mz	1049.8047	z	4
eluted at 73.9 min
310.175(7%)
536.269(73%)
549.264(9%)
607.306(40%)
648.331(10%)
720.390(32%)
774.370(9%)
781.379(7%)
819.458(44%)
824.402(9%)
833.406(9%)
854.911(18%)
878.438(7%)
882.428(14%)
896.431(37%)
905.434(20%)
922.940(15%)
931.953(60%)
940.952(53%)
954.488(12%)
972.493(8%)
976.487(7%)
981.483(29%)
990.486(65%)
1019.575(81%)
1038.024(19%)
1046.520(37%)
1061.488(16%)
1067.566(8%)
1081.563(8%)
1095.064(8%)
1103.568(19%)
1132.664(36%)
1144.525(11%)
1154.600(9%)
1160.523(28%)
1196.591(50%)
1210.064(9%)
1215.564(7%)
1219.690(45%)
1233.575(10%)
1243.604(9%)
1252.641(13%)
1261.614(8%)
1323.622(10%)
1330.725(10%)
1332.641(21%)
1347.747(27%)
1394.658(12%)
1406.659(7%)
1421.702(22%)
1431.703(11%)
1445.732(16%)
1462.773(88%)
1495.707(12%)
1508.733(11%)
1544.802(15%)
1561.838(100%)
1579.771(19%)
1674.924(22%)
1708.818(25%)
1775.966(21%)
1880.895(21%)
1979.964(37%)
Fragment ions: 1561.838: y14, 1462.773: y13, 1019.575: y9, 536.269: y4, 990.486: b18²⁺, 931.953: b17-H2O²⁺, 940.952: b17²⁺, 1196.591: b10, 1219.690: y11, 819.458: y7, 607.306: y5, 1979.964: b18, 896.431: b16-H2O²⁺, 1132.664: y10, 720.390: y6, 981.483: b18-H2O²⁺, 1347.747: y12, 1708.818: b15, 1674.924: y15, 1421.702: b12, 1775.966: y16, 1880.895: b17, 905.434: b16²⁺, 1103.568: b20²⁺, 1038.024: b19-H2O²⁺, 1579.771: b14, 854.911: b15²⁺, 1544.802: y14-NH3, 1252.641: b24-H2O²⁺, 1508.733: b13, 1330.725: y12-NH3, 648.331: b6, 549.264: b5, 1081.563: b9, 1095.064: b20-NH3²⁺, 878.438: b8-H2O, 310.175: y2, 781.379: b14-H2O²⁺
Assignment: SQVAYVTFK[Carbamidomethyl]DPQSAETAVLLSGATIVDQSISIVLAPEYK (prob. 65%); else SQVAYVTFKD[Carbamidomethyl]PQSAETAVLLSGATIVDQSISIVLAPEYK (prob. 5%)
The doubt is over which residue is modified.
Measured neutral mass: 4195.190 Da

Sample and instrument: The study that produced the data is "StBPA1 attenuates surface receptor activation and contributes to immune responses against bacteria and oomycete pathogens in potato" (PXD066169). Sampled organism(s): Solanum tuberosum. Experimental condition: material: recombinant protein (GST-StBPA) in vitro kinase reaction; treatment: MBP-StBAK1 kinase domain. The proteins were cleaved with trypsin. The peptides were measured on Q Exactive.